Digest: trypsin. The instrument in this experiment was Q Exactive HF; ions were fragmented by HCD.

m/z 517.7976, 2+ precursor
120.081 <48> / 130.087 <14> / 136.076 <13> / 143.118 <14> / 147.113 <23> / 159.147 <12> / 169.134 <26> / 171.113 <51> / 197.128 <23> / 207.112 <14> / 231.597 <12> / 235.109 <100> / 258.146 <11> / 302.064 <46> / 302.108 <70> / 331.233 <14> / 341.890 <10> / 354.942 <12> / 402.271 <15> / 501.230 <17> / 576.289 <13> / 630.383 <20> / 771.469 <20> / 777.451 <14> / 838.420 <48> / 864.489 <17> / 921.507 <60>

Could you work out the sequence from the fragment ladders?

Precursor m/z = 517.7976, charge = 2+, neutral mass = 1033.581 Da.

Starting from water plus a proton (19.018), the y series reads from the C-terminus:
y1 147.113: +128.095 = K
y3 331.233: +184.120 = possibly A + L/I (order not shown)
y4 402.271: +71.038 = A
y6 630.383: +228.112 = possibly D + L/I, or E + V, or M + P (order not shown)
y7 777.451: +147.068 = F
y8 864.489: +87.038 = S
y9 921.507: +57.018 = G
Delta mass, final y ion to intact peptide (MH+): 113.08 = L/I

The b series goes from the N-terminus, and its starting value is a proton (1.007):
b2 171.113: +170.106 = possibly A + V, or G + L/I (order not shown)
b3 258.146: +87.033 = S

The steps fix LGSF(228.112 Da)A(184.120 Da)K, where a mass stands for residues that they leave open. Any L could be I.

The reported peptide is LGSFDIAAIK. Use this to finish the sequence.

228.112 = DI (calculated 228.111)
184.120 = AI (calculated 184.121)
Total: 1033.581 Da calculated, 1033.581 Da from the precursor.

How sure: very high, 99%
Fragment matches: 235.11: int SF, 921.51: y9, 171.11: b2, 120.08: imm F, 147.11: y1, 630.38: y6, 864.49: y8, 402.27: y4, 777.45: y7, 143.12: a2, 207.11: int SF-CO, 331.23: y3, 130.09: y1-NH3, 258.15: b3